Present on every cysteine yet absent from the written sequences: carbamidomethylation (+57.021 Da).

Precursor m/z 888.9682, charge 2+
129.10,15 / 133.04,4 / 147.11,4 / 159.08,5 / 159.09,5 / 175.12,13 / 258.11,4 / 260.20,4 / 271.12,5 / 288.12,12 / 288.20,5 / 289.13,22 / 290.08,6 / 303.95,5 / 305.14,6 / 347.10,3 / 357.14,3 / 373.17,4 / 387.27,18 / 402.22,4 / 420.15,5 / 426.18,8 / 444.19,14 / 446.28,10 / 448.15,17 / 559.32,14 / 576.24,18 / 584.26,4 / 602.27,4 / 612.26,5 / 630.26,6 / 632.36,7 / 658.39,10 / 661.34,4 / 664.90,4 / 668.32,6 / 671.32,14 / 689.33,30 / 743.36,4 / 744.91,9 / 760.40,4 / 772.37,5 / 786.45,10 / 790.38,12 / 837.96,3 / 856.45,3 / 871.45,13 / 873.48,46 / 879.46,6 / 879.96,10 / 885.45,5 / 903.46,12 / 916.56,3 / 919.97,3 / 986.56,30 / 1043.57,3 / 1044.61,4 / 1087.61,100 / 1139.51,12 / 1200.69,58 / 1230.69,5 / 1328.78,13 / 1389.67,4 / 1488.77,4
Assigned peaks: 175.12: y1, 288.20: y2, 387.27: y3, 559.32: y5, 658.39: y6, 786.45: y7, 873.48: y8, 986.56: y9, 1087.61: y10, 1200.69: y11, 1328.78: y12, 664.90: y12++, 744.91: y13++, 159.08: b2, 288.12: b3, 448.15: b4, 576.24: b5, 689.33: b6, 790.38: b7, 903.46: b8, 1389.67: b13, 856.45: y8-NH3, 671.32: b6-H2O, 772.37: b7-H2O, 885.45: b8-H2O, 420.15: a4, 661.34: a6, 879.46: parent-H2O++, 879.96: parent-NH3++, 289.13: int(CK), 290.08: int(EC), 347.10: int(GEC), 402.22: int(CKI), 133.04: imm(C(cam))
Peptide: TGECKITLSQVGDVLR selected as M+1
Posterior probability: 0.90
Runners-up: none found
Elemental formula: C74H130N22O26S | Theoretical neutral mass: 1774.9247 Da | Bond coverage: 13 of 15 | Order not fixed by the main ion series: T1-G2, G12-D13

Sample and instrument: Species of origin: Mus musculus. The digestion used trypsin. Precursors were fragmented using HCD; instrument: Q Exactive HF.